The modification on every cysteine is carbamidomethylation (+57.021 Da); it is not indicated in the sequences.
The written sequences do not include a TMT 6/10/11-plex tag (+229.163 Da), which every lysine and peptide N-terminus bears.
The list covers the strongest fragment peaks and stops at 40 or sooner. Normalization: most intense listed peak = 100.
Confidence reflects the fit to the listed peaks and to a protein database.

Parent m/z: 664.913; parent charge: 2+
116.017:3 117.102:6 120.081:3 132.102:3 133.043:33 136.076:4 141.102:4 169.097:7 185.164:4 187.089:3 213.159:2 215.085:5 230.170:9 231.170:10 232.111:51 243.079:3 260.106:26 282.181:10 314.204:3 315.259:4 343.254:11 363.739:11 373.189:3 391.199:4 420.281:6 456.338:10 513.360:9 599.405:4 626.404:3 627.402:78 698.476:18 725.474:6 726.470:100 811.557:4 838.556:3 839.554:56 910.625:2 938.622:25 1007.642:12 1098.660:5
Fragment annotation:
y1	132.102
y2	231.170
y3	391.199
b1	343.254
b2	456.338
b3	513.360
b4	627.402
b5	726.470
b6	839.554
b7	938.622
b8	1098.660
y2-H2O	213.159
y3-H2O	373.189
a1	315.259
a4	599.405
a5	698.476
a6	811.557
a7	910.625
int. VC-CO	232.111
int. VC	260.106
immonium C(cam)	133.043
whole tag	230.170
Rank 1: LLGNVLVCVL
P(correct): 99%
Alternatives: none
Bond coverage: 9 of 9
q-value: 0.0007

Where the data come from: The material is from Canis lupus familiaris. The digesting enzyme was trypsin. Instrument used: Q Exactive Plus.